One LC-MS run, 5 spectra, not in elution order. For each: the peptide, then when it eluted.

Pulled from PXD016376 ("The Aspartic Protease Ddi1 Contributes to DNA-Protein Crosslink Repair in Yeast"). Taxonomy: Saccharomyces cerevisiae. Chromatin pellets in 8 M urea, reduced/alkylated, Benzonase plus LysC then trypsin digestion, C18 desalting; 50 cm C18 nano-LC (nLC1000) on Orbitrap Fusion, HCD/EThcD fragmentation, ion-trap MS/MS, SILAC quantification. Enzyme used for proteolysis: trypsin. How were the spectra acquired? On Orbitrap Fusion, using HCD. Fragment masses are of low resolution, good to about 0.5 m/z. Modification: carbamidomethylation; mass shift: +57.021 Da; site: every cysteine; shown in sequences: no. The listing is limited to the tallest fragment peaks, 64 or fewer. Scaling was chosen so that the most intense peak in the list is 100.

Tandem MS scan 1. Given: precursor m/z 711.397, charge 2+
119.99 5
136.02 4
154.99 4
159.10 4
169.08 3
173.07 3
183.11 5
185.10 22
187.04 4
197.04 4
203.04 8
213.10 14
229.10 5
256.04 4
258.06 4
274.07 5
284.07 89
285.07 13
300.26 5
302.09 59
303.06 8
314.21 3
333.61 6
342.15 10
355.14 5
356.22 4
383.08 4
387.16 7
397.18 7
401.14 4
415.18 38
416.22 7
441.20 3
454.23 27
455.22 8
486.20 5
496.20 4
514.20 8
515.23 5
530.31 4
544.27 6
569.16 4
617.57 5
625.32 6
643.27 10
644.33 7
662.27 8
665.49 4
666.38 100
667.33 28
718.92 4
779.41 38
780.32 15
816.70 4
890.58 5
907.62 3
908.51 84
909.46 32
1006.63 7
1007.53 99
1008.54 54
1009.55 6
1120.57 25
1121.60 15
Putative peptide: DSVIVEIPDVGLR(+10.01), 99%
Ion assignments: [(185.10, "y1"), (355.14, "y3"), (454.23, "y4"), (569.16, "y5"), (666.38, "y6"), (333.61, "y6++"), (779.41, "y7"), (908.51, "y8"), (1007.53, "y9"), (1120.57, "y10"), (203.04, "b2"), (302.09, "b3"), (415.18, "b4"), (514.20, "b5"), (643.27, "b6"), (284.07, "b3-H2O"), (397.18, "b4-H2O"), (496.20, "b5-H2O"), (625.32, "b6-H2O"), (274.07, "a3"), (387.16, "a4"), (486.20, "a5"), (416.22, "b4 13C"), (455.22, "y4 13C"), (667.33, "y6 13C"), (780.32, "y7 13C"), (909.46, "y8 13C"), (1008.54, "y9 13C"), (1121.60, "y10 13C")]
RT (min): 65.0

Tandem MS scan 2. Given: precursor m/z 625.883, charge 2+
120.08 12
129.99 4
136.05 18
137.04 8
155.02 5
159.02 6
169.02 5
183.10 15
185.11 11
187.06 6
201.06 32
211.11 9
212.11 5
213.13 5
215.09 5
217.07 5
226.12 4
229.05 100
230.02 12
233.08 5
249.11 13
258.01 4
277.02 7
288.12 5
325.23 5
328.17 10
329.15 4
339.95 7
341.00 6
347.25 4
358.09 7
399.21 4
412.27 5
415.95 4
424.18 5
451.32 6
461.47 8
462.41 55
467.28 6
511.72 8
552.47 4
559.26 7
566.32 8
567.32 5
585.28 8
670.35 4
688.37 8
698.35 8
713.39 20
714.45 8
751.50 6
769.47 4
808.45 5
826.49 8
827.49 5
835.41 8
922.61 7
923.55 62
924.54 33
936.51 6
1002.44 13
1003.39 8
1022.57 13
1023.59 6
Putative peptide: VEVPLFVQLAK(+8.01), 99%
Ion assignments: [(155.02, "y1"), (226.12, "y2"), (467.28, "y4"), (566.32, "y5"), (713.39, "y6"), (826.49, "y7"), (923.55, "y8"), (462.41, "y8++"), (1022.57, "y9"), (229.05, "b2"), (328.17, "b3"), (808.45, "y7-H2O"), (211.11, "b2-H2O"), (201.06, "a2"), (120.08, "imm. F"), (714.45, "y6 13C"), (827.49, "y7 13C"), (924.54, "y8 13C"), (1023.59, "y9 13C")]
RT (min): 62.2

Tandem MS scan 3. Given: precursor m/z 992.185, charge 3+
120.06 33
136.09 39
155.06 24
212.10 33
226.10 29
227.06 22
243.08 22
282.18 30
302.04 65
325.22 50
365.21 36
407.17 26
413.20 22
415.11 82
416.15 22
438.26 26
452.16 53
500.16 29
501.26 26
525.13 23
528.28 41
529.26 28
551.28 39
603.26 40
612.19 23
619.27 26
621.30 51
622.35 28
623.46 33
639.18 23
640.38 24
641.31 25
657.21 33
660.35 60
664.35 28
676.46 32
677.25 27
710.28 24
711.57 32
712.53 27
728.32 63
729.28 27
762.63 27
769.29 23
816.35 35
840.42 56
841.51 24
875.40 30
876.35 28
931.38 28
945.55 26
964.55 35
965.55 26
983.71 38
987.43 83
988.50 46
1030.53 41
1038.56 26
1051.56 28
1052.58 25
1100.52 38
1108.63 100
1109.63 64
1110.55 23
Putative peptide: LAHVTVPNLYQDAFFSALFAEDSLVAK(+8.01), 99%
Ion assignments: [(155.06, "y1"), (226.10, "y2"), (325.22, "y3"), (438.26, "y4"), (640.38, "y6"), (769.29, "y7"), (840.42, "y8"), (987.43, "y9"), (1100.52, "y10"), (621.30, "b6"), (945.55, "b9"), (1108.63, "b10"), (619.27, "b11++"), (676.46, "b12++"), (120.06, "imm. F"), (136.09, "imm. Y"), (841.51, "y8 13C"), (988.50, "y9 13C"), (1109.63, "b10 13C")]
RT (min): 75.0

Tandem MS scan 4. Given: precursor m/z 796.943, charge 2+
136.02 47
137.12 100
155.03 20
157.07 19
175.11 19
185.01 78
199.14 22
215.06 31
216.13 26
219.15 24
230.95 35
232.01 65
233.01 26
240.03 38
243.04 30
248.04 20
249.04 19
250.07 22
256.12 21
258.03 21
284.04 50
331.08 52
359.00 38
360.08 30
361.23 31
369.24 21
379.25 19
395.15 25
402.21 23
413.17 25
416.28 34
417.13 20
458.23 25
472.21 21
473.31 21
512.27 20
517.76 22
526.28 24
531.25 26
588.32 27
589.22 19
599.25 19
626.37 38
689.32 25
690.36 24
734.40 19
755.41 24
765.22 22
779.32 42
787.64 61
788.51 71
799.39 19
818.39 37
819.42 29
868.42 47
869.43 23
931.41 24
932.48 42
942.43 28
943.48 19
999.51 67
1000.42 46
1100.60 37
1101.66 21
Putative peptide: K(+8.01)IENTMLENITLR(+10.01), 99%
Ion assignments: [(185.01, "y1"), (512.27, "y4"), (626.37, "y5"), (755.41, "y6"), (868.42, "y7"), (999.51, "y8"), (1100.60, "y9"), (250.07, "b2"), (379.25, "b3"), (361.23, "b3-H2O"), (787.64, "prec-H2O++"), (869.43, "y7 13C"), (1000.42, "y8 13C"), (1101.66, "y9 13C")]
RT (min): 45.9

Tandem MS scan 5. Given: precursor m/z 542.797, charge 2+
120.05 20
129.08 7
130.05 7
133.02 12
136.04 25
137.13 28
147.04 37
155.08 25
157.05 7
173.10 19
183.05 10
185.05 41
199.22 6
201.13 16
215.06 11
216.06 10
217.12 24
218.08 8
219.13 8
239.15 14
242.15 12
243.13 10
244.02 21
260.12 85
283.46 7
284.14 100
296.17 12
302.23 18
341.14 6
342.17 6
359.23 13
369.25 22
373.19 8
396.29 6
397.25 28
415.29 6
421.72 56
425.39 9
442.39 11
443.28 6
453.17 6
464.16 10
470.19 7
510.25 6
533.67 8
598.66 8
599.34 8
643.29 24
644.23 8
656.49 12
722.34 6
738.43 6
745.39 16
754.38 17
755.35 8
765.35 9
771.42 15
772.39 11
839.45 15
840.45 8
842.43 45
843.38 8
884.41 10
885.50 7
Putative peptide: EALQNNIFK(+8.01), 99%
Ion assignments: [(155.08, "y1"), (302.23, "y2"), (415.29, "y3"), (643.29, "y5"), (771.42, "y6"), (884.41, "y7"), (201.13, "b2"), (137.13, "y1-H2O"), (284.14, "y2-H2O"), (397.25, "y3-H2O"), (754.38, "y6-NH3"), (183.05, "b2-H2O"), (296.17, "b3-H2O"), (765.35, "b7-H2O"), (173.10, "a2"), (533.67, "prec-H2O++"), (120.05, "imm. F"), (644.23, "y5 13C"), (755.35, "y6-NH3 13C")]
RT (min): 39.0